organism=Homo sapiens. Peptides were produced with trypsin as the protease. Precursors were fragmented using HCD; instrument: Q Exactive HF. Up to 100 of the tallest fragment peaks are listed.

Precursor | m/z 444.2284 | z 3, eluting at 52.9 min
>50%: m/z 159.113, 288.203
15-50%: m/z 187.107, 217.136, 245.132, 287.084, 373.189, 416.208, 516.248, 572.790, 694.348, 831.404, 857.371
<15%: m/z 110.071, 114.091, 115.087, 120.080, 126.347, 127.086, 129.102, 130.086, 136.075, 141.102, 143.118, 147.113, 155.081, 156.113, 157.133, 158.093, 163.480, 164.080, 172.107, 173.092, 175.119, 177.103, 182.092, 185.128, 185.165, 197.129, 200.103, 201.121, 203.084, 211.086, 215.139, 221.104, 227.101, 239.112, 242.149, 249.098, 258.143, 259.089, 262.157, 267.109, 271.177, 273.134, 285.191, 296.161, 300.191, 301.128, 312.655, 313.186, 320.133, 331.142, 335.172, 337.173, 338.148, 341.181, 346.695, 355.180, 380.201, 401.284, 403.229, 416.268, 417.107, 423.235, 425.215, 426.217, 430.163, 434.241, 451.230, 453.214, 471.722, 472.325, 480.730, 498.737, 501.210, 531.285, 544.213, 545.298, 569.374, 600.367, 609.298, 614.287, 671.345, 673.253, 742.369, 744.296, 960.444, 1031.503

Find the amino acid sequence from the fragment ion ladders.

Precursor at m/z 444.2284 and 3+, hence neutral mass 1329.663 Da.

y ladder from the C-terminus, baseline water + proton = 19.018:
y1 175.119: +156.101 = R
y2 288.203: +113.084 = L/I
y3 403.229: +115.026 = D
y4 531.285: +128.056 = Q
y5 694.348: +163.063 = Y
y6 831.404: +137.056 = H
y7 960.444: +129.040 = E
End of the y ladder to MH+: 370.23 = an unassigned stretch

Reading the b ions from the N-terminus, with a proton (1.007) as the start:
b2 187.107: +186.100 = maybe S + V; order not shown
b3 300.191: +113.084 = L/I

From b 300.191, y 960.444 and the neutral mass: 71.04 = A

Sequence with mass gaps: [186.100]LAEHYQDLR. L is written for L/I.

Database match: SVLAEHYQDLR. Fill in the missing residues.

186.100 = SV (calculated 186.100)
Calculated mass 1329.668 Da; observed 1329.663 Da.

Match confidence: confident
What each peak is: 175.119 y(1) | 288.203 y(2) | 403.229 y(3) | 531.285 y(4) | 694.348 y(5) | 831.404 y(6) | 416.208 y(6)^2+ | 960.444 y(7) | 480.730 y(7)^2+ | 516.248 y(8)^2+ | 572.790 y(9)^2+ | 187.107 b(2) | 300.191 b(3) | 158.093 y(1)-NH3 | 271.177 y(2)-NH3 | 471.722 y(7)-H2O^2+ | 159.113 a(2) | 157.133 internal LA-CO | 185.128 internal LA | 239.112 internal EH-CO | 249.098 internal EH-H2O | 267.109 internal EH | 273.134 internal HY-CO | 301.128 internal HY | 320.133 internal AEH-H2O | 338.148 internal AEH | 451.230 internal LAEH | 501.210 internal AEHY | 544.213 internal HYQD | 110.071 imm(H) | 136.075 imm(Y)